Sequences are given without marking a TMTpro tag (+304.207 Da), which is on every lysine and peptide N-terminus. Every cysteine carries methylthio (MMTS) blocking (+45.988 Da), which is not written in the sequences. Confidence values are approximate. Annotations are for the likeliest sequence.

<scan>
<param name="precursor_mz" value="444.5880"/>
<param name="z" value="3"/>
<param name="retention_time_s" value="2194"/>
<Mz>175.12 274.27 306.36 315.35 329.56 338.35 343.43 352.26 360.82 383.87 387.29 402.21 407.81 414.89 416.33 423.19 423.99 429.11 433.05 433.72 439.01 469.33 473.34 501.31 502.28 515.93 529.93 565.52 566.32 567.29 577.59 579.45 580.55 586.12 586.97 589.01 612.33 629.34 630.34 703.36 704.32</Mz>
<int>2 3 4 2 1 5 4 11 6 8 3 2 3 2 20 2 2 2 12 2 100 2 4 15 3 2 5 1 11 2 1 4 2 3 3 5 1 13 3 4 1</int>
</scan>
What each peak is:
y1: 175.12
y2: 274.27
y3: 387.29
y4: 501.31
y5: 629.34
y6²⁺: 383.87
b2: 566.32
b3: 703.36
b3²⁺: 352.26
b4²⁺: 416.33
b5²⁺: 473.34
b6²⁺: 529.93
b7²⁺: 579.45
precursor-H2O³⁺: 439.01
y4+i: 502.28
b2+i: 567.29
y5+i: 630.34
b3+i: 704.32
Suggested sequence: FNHQNIVR, probability 99%
Modified residues: only the fixed ones
Molecular formula: C53[13C]7H95N17[15N]2O15
Calculated mass: 1330.7431 Da
Precursor mass error: -0.7 ppm
Matched intensity: 76%
Bonds covered: 6 of 7
Source protein: ALK tyrosine kinase receptor (ALK, Q9UM73)
Residues: 1174-1181
Observed mass: 1330.742 Da
Order not fixed by the main ion series: F1-N2

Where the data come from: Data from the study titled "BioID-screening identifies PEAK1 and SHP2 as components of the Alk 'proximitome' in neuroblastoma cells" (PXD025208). Species sampled: Homo sapiens. The sample: strain: neuroblastoma cell line expressing inducible ALK-BirA*; material: cells; extract: streptavidin pull-down of biotinylated proteins. Digestion protease: trypsin. Acquired on Orbitrap Fusion Lumos with CID. The fragment scans are low resolution (about ±0.5 m/z).